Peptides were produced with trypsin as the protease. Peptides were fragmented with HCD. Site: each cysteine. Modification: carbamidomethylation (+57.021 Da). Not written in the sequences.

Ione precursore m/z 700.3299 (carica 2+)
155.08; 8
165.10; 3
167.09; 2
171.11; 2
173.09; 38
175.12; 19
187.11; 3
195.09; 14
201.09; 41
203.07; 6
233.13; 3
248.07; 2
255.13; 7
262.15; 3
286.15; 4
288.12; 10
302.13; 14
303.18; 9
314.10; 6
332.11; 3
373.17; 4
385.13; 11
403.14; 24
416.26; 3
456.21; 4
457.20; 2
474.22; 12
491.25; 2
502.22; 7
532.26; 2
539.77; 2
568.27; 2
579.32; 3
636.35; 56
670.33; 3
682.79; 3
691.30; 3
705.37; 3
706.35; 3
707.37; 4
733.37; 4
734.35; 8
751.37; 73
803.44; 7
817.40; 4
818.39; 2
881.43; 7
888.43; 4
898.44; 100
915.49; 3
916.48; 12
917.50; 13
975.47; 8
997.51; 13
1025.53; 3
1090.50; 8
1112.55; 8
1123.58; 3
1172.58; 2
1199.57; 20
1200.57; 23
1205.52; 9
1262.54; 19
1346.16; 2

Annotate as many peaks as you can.
  898.44 y(7)
  751.37 y(6)
  636.35 y(5)
  201.09 b(2)
  173.09 a(2)
  403.14 b(4)
  1200.57 y(10) M+1
  1199.57 y(10)
  175.12 y(1)
  302.13 internal-SDV
  997.51 y(8)
  474.22 a(5)
  385.13 b(4)-H2O
  288.12 b(3)
  303.18 y(2)
  1112.55 y(9)
  734.35 y(6)-NH3
  502.22 b(5)
  203.07 internal-SD
  314.10 internal-ESD-H2O
  286.15 y(2)-NH3
  332.11 internal-ESD
  579.32 y(4)
  416.26 y(3)

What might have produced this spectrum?
AESDVFN(deam)GYIQR
Confidence: 0.99

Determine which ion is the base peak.
The peak at m/z 898.44 comes from y(7), that is, the last 7 residues (FNGYIQR), charge 1+.